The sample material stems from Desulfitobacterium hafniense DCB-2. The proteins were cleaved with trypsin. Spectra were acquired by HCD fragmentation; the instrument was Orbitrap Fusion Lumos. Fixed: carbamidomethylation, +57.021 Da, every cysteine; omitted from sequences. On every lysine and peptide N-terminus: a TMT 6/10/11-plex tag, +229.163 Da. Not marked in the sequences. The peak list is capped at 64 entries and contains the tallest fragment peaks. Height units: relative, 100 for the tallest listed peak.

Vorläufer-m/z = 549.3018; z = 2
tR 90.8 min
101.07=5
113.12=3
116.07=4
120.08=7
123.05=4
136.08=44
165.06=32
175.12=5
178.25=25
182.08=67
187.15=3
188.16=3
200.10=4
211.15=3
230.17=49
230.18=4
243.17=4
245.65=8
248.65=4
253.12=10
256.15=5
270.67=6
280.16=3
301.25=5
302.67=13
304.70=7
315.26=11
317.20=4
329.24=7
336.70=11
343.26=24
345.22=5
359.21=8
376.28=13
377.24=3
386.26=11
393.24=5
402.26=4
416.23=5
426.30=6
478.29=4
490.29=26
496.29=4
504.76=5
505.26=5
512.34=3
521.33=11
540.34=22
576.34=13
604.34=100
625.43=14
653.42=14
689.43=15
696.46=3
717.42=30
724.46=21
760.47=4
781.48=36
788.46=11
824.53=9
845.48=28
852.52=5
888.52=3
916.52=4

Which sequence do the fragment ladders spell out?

A precursor at m/z 549.3018 with charge 2+ means a neutral mass of 1096.589 Da.

b series, reading in from the N-terminus, initial value a proton (1.007):
b1 343.26: +342.25 = L/I with the terminal +229.16
b2 490.29: +147.03 = M(+15.99)
b3 604.34: +114.05 = N
b4 717.42: +113.08 = L/I
b5 788.46: +71.04 = A
b6 845.48: +57.02 = G
b7 916.52: +71.04 = A
Remainder from the last b ion to MH+ minus water: 163.07 = Y

The sequence assigned to this spectrum is LM(ox)NLAGAY, and its computed mass is 1096.579 Da. The steps do not tell L from I, so the letters chosen there are not shown by the ladders.

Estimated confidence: secure, 99%
What each peak is:
b3: 604.34
y1: 182.08
whole tag: 230.17
immonium Y: 136.08
b6-CH4SO: 781.48
b4: 717.42
b6: 845.48
b2: 490.29
b1: 343.26
b3-CH4SO: 540.34
b5-CH4SO: 724.46
a4: 689.43
b4-CH4SO: 653.42
a3: 576.34
a1: 315.26
b5: 788.46
y2: 253.12
b2-CH4SO: 426.30
b7-CH4SO: 852.52
b7: 916.52
a5: 760.47
int(AGA): 200.10
a7: 888.52